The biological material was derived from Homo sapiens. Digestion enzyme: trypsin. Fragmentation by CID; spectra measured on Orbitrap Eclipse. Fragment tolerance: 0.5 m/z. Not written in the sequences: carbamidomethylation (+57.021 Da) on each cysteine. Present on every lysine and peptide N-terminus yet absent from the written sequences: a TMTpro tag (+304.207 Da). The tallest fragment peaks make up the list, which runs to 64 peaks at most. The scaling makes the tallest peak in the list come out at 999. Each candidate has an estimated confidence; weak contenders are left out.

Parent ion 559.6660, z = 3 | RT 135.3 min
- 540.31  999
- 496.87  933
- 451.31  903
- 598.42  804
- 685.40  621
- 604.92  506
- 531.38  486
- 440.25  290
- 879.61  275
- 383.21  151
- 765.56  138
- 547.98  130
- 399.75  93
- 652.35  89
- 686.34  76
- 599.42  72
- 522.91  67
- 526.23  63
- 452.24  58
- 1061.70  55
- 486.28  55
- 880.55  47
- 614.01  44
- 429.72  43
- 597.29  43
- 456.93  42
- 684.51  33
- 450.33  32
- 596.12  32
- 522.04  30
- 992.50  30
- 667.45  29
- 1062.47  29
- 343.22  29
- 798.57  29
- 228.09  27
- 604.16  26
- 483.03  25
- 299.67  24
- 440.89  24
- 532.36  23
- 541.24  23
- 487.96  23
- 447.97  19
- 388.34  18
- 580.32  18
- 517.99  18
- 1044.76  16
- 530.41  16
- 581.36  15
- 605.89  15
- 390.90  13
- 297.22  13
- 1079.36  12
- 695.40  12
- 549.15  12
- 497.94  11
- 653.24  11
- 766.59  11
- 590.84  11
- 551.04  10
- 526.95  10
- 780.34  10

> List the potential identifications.
1) FEALNLSFK - 99%

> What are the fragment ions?
y2^2+ (299.67); y3^2+ (343.22); b4^2+ (383.21); y4^2+ (399.75); b5^2+ (440.25); y1 (451.31); y5^2+ (456.93); b6-H2O^2+ (487.96); b6^2+ (496.87); b7-H2O^2+ (531.38); b7^2+ (540.31); y2 (598.42); y2 M+1 (599.42); b3 (652.35); b3 M+1 (653.24); y3-H2O (667.45); y3 (685.40); y3 M+1 (686.34); b4 (765.56); b4 M+1 (766.59); y4 (798.57); b5 (879.61); b5 M+1 (880.55); b6 (992.50)

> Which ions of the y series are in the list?
y1, y2, y3, y4 and y5.

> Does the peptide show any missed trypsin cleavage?
There are none.

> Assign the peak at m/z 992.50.
At m/z 992.50: b6, corresponding to the first 6 residues (FEALNL), charge 1+.

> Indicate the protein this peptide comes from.
POU domain, class 2, transcription factor 1 (POU2F1, P14859), residues 329 to 337; the same sequence is also encoded elsewhere (other genes: 2).